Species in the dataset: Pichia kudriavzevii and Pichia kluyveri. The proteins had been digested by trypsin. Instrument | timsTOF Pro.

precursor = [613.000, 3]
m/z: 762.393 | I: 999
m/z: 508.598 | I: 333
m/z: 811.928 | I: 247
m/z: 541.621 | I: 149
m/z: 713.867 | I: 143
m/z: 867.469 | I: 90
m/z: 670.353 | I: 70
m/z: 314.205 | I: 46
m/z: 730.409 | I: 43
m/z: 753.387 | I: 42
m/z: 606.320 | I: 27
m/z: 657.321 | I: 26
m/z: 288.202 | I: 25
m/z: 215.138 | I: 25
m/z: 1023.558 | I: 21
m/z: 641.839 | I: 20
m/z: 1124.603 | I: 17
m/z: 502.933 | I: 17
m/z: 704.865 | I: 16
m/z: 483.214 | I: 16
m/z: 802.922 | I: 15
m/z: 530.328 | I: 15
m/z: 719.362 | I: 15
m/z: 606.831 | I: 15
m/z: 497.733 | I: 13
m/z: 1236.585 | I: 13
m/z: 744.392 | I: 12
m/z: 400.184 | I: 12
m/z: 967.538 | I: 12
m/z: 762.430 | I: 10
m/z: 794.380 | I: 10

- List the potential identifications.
  TIVPSGASTGVHEALELR - secure, 99%

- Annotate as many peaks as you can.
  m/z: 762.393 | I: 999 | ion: y15++
m/z: 508.598 | I: 333 | ion: y15+++
m/z: 811.928 | I: 247 | ion: y16++
m/z: 541.621 | I: 149 | ion: y16+++
m/z: 713.867 | I: 143 | ion: y14++
m/z: 867.469 | I: 90 | ion: y7
m/z: 670.353 | I: 70 | ion: y13++
m/z: 314.205 | I: 46 | ion: b3
m/z: 730.409 | I: 43 | ion: y6
m/z: 753.387 | I: 42 | ion: y15-H2O++
m/z: 606.320 | I: 27 | ion: y11++
m/z: 657.321 | I: 26 | ion: ?
m/z: 288.202 | I: 25 | ion: y2
m/z: 215.138 | I: 25 | ion: b2
m/z: 1023.558 | I: 21 | ion: y9
m/z: 641.839 | I: 20 | ion: y12++
m/z: 1124.603 | I: 17 | ion: y10
m/z: 502.933 | I: 17 | ion: ?
m/z: 704.865 | I: 16 | ion: y14-H2O++
m/z: 483.214 | I: 16 | ion: ?
m/z: 802.922 | I: 15 | ion: y16-H2O++
m/z: 530.328 | I: 15 | ion: y4
m/z: 719.362 | I: 15 | ion: ?
m/z: 606.831 | I: 15 | ion: ?
m/z: 497.733 | I: 13 | ion: ?
m/z: 1236.585 | I: 13 | ion: ?
m/z: 744.392 | I: 12 | ion: ?
m/z: 400.184 | I: 12 | ion: PSGAS internal
m/z: 967.538 | I: 12 | ion: ?
m/z: 762.430 | I: 10 | ion: ?
m/z: 794.380 | I: 10 | ion: ?